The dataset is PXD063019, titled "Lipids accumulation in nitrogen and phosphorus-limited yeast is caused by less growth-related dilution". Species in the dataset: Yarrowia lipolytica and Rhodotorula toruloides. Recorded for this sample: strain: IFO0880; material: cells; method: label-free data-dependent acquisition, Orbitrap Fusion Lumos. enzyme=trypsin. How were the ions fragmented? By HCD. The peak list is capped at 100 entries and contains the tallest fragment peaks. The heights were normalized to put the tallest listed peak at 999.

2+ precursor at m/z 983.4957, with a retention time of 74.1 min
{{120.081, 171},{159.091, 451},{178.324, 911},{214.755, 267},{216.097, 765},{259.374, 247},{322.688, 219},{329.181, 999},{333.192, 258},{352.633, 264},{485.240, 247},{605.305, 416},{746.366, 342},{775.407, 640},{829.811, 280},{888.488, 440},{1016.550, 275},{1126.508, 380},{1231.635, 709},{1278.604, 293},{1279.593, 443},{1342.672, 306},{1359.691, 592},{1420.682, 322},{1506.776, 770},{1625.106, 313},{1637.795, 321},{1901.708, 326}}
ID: TNLMFQSQQLGLSGQWK - 99%
Modifications: none; Calculated monoisotopic mass: 1964.9778 Da; Mass error: -0.5 ppm; Explained intensity: 59%; Cleavages seen: 10 of 16; Specificity: one end was not made by the enzyme; Residues the ladder does not order: T1-N2, S7-Q8, G11-L12, S13-Q15, W16-K17
Assignments:
333.192,y2
605.305,y5
775.407,y7
888.488,y8
1016.550,y9
1231.635,y11
1359.691,y12
1506.776,y13
1637.795,y14
216.097,b2
329.181,b3
1342.672,y12-NH3
120.081,imm. F
159.091,imm. W